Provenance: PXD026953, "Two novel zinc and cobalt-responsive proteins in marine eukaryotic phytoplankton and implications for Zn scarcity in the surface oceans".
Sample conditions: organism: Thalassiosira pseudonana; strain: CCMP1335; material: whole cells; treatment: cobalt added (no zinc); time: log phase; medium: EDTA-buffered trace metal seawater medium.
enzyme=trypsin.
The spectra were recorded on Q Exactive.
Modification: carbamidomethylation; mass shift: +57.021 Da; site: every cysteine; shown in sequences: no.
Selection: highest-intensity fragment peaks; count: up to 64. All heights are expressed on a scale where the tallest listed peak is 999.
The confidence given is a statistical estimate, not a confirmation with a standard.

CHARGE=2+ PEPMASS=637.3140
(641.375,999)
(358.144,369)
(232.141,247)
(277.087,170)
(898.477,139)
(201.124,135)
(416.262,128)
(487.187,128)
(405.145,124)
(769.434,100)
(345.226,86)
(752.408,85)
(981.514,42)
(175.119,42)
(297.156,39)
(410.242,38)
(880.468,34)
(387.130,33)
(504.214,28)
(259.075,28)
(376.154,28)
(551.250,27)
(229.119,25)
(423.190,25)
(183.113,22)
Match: EVM(+15.99)EQPQAIGR
Certainty: almost certain
PTMs: oxidation on M3
Chemical formula: C52H88N16O19S
Theoretical neutral mass: 1272.6132 Da
Precursor mass error: +0.2 ppm
Protein match: Glutamine--fructose-6-phosphate aminotransferase [isomerizing] (GFA_2, B8CDW8)
Residues: 342-352
Neutral mass: 1272.613 Da
Order not shown by the fragments: E1-V2, P6-Q7
Annotated peaks:
(641.375,999) y6
(358.144,369) b3-H2O
(232.141,247) y2
(277.087,170) int M(+15.99)E
(898.477,139) y8
(201.124,135) a2
(416.262,128) y4
(487.187,128) b4-H2O
(405.145,124) int M(+15.99)EQ
(769.434,100) y7
(345.226,86) y3
(752.408,85) y7-NH3
(981.514,42) y9-CH4SO
(175.119,42) y1
(297.156,39) int PQA
(410.242,38) int PQAI
(880.468,34) y8-H2O
(387.130,33) unknown
(504.214,28) int VM(+15.99)EQ
(259.075,28) int M(+15.99)E-H2O
(376.154,28) b3
(551.250,27) unknown
(229.119,25) b2
(423.190,25) unknown
(183.113,22) unknown